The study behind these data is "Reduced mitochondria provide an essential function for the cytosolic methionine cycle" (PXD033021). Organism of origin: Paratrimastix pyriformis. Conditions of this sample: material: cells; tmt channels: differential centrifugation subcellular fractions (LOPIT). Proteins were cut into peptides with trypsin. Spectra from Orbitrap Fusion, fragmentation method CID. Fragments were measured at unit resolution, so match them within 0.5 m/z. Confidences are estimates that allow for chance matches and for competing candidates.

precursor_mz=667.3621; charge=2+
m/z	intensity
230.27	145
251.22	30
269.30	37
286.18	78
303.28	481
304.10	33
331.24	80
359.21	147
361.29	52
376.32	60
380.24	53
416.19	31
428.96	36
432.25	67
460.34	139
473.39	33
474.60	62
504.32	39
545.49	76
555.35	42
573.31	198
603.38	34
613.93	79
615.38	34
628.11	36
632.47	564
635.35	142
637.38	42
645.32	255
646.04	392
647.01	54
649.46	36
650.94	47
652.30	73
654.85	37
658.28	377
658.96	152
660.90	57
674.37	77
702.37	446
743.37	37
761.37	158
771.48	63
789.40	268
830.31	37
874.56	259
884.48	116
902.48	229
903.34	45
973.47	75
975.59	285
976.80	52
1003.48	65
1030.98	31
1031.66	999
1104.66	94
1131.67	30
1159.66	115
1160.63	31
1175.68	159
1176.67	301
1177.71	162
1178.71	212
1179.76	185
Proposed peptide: [+229.1629]-ETLESLEQR
Probability correct: 0.99
Explained intensity: 59%
Bonds covered: 8 of 8
Protein: IQ motif (PAPYR_3025, A0ABQ8UNM7)
Residues: 220-228
Measured neutral mass: 1332.710 Da
Annotation: y2-NH3 = 286.18, y2 = 303.28, a1 = 331.24, b1 = 359.21, b2 = 460.34, b3-H2O = 555.35, b3 = 573.31, y5-NH3 = 615.38, y5 = 632.47, parent-H2O^2 = 658.28, b4 = 702.37, y6-H2O = 743.37, y6 = 761.37, b5-H2O = 771.48, b5 = 789.40, y7 = 874.56, b6-H2O = 884.48, b6 = 902.48, b6 13C = 903.34, y8 = 975.59, b7 = 1031.66, a8 = 1131.67, b8 = 1159.66, b8 13C = 1160.63